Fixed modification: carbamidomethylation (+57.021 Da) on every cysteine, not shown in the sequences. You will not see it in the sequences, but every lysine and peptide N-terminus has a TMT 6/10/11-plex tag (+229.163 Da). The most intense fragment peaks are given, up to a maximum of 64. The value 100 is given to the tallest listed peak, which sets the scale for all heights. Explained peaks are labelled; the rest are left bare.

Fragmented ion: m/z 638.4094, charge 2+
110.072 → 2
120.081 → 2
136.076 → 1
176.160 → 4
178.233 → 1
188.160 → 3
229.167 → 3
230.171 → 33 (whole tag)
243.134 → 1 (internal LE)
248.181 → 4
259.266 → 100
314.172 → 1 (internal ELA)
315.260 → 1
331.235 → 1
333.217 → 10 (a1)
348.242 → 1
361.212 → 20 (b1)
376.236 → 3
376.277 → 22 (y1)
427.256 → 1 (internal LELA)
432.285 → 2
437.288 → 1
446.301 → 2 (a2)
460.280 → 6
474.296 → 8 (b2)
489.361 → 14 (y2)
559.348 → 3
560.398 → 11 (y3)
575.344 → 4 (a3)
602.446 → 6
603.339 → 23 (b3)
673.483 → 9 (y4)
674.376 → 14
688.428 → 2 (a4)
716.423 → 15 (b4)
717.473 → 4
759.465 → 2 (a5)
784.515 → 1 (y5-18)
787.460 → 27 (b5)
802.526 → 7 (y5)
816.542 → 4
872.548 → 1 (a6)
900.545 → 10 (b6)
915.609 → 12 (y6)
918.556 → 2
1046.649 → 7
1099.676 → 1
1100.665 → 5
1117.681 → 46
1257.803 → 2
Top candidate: MLELAIK
Reliability: 95%
PTMs: only the fixed ones
Chemical formula: C53[13C]8H108N10[15N]2O14S
Monoisotopic mass: 1274.8038 Da
Error: +0.4 ppm
Intensity explained: 51%
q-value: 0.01
Taxon: Bacillus subtilis
Residues the ladder does not order: none

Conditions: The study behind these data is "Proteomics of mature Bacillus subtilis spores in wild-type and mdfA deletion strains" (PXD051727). Organism: Bacillus subtilis PY79. Conditions of this sample: strain: PY79; material: mature spores; extract: high pH reversed-phase peptide fraction; fraction: 6. Digested with trypsin. These spectra were measured on Orbitrap Fusion.